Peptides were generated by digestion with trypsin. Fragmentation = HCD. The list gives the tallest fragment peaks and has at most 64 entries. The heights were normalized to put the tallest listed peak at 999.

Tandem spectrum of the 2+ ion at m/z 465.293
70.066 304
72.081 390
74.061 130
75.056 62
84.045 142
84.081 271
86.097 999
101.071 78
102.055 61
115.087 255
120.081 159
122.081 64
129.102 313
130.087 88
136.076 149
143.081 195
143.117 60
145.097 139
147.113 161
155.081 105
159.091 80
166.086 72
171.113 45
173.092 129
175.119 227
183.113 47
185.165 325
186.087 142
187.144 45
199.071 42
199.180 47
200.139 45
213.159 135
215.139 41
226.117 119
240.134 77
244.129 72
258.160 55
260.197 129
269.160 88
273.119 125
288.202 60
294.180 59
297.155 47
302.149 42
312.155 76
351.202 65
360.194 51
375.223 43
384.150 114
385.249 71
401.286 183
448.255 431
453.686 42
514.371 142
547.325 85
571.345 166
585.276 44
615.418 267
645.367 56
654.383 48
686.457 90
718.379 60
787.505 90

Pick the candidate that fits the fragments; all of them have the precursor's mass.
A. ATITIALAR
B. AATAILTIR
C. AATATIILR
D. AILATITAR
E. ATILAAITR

C, sequence AATATIILR. Matched b and y ions: 3 for A, 7 for B, 9 for C, 1 for D and 2 for E.

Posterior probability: 99%
Fragment assignments: {"86.10": "imm. L/I", "615.42": "y5", "115.09": "a2", "175.12": "y1", "143.08": "b2", "401.29": "y3", "514.37": "y4", "74.06": "imm. T", "226.12": "b3-H2O", "686.46": "y6", "787.51": "y7", "244.13": "b3", "385.25": "y7-H2O^2", "288.20": "y2", "297.16": "b4-H2O"}